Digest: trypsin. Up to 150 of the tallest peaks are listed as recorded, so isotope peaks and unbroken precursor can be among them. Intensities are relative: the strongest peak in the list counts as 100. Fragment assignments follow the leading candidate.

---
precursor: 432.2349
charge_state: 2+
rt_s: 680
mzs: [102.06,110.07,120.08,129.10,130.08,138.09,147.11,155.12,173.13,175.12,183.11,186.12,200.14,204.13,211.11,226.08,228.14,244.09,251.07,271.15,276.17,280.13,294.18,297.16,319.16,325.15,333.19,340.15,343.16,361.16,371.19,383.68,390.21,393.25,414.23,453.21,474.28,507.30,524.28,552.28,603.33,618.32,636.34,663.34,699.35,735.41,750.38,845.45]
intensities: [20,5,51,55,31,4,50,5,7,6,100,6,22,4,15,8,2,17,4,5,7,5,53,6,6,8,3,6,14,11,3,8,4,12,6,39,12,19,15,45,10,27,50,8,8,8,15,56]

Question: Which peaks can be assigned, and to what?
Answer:
y1 +K: 147.11
y2 +F: 294.18
y3 +V: 393.25
y4 +N: 507.30
y5 +E: 636.34
y6 +V: 735.41
b2 +QV: 228.14
y2-H2O: 276.17
y5-H2O: 618.32
b2-NH3: 211.11
b3-NH3: 340.15
b4-H2O: 453.21
b5-H2O: 552.28
b6-H2O: 699.35
a2: 200.14
int. EN-H2O: 226.08
int. EN: 244.09
int. VEN-H2O: 325.15
int. VEN: 343.16
imm E: 102.06
imm F: 120.08

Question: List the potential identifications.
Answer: QVENVFK
Est. probability: 0.99
Other contenders: none close

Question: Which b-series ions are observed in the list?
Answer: b2.

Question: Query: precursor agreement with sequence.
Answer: theoretical_mz=432.2347; error=+0.4 ppm.

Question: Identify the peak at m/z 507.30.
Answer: m/z 507.30 represents y4, namely the last 4 residues (NVFK), charge 1+.